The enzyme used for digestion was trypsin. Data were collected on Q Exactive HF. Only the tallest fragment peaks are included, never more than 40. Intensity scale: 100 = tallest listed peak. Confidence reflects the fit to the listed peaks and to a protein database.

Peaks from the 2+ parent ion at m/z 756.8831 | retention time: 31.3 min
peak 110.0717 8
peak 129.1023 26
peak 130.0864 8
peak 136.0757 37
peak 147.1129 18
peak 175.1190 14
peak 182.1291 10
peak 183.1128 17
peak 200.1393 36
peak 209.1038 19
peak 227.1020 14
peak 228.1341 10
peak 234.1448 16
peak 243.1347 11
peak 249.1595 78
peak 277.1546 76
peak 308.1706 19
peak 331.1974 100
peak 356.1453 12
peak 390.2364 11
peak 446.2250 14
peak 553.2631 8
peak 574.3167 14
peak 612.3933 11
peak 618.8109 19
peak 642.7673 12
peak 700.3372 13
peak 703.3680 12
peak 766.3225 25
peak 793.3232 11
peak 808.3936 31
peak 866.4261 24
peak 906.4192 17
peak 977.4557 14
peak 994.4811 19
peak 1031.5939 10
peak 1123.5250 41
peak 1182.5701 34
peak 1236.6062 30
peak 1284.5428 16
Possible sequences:
- LYIEQYEKDPSK	almost certain, 99%
PTMs: none | Chemical formula: C69H105N15O23 | Calculated monoisotopic mass: 1511.7508 Da | Error: +0.6 ppm | Explained intensity: 68% | Cleavages seen: 11 of 11 | Neutral mass: 1511.752 Da | Order not fixed by the main ion series: none
Assignments: y1 147.1129, y2 234.1448, y3 331.1974, y4 446.2250, y5 574.3167, y6 703.3680, y7 866.4261, y8 994.4811, y9 1123.5250, y10 1236.6062, y10(2+) 618.8109, y11(2+) 700.3372, b2 277.1546, b3 390.2364, b9 1182.5701, y1-H2O 129.1023, y1-NH3 130.0864, y8-NH3 977.4557, y9-H2O(2+) 553.2631, a2 249.1595, internal IE 243.1347, imm. Y 136.0757